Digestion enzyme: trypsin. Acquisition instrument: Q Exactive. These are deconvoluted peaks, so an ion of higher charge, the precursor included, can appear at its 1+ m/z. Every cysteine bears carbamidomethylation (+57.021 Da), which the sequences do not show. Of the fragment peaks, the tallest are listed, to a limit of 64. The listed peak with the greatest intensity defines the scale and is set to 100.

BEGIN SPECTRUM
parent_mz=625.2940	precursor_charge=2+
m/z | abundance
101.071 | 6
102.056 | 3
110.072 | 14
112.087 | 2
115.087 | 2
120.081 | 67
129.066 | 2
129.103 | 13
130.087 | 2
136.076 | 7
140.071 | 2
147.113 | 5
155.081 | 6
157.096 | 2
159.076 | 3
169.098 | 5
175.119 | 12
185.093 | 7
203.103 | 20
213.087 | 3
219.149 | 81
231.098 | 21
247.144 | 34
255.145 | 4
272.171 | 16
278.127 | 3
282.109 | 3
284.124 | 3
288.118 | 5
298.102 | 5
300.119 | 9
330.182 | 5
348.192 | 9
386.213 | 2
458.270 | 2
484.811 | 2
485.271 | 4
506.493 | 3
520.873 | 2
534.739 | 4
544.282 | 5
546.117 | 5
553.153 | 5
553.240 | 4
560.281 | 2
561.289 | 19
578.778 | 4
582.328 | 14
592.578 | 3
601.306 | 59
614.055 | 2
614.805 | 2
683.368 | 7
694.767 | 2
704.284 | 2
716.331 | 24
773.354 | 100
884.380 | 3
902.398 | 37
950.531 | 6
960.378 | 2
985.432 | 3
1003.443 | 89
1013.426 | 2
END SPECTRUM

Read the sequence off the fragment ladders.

Given a precursor m/z of 625.2940 and a charge of 2+, the neutral mass equals 1248.573 Da.

y series, C-terminal end first, starting from the mass of water plus a proton (19.018):
y1 175.119: +156.101 = R
y2 272.171: +97.052 = P
y3 386.213: +114.042 = N
y5 544.282: +158.069 = a gap consistent with A + S, or G + T
y6 601.306: +57.024 = G
y7 716.331: +115.025 = tentatively D
y8 773.354: +57.023 = G
y9 902.398: +129.044 = E
y10 1003.443: +101.045 = T
Last y ion to MH+: 246.14 = a gap consistent with F + V

b series, N-terminal end first, starting from the mass of a proton (1.007):
b2 247.144: +246.137 = a gap consistent with F + V
b3 348.192: +101.048 = T

Result: (246.137 Da)TEG(115.025 Da)G(158.069 Da)NPR, incomplete where a mass is shown.

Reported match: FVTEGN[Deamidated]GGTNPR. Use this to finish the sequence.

FV accounts for the 246.137 gap (calc. 246.137).
N[Deamidated] accounts for the 115.025 gap (calc. 115.027).
GT accounts for the 158.069 gap (calc. 158.069).
Peptide mass: 1248.573 Da (calculated).

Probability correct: 99%
Fragment assignments:
m/z 175.119: y1+
m/z 272.171: y2+
m/z 386.213: y3+
m/z 544.282: y5+
m/z 601.306: y6+
m/z 716.331: y7+
m/z 773.354: y8+
m/z 902.398: y9+
m/z 1003.443: y10+
m/z 247.144: b2+
m/z 348.192: b3+
m/z 255.145: y2-NH3+
m/z 884.380: y9-H2O+
m/z 985.432: y10-H2O+
m/z 330.182: b3-H2O+
m/z 219.149: a2+
m/z 159.076: GT internal
m/z 203.103: TE-CO internal
m/z 213.087: TE-H2O internal
m/z 231.098: TE internal
m/z 288.118: TEG internal
m/z 102.056: immonium E
m/z 112.087: immonium R-NH3
m/z 120.081: immonium F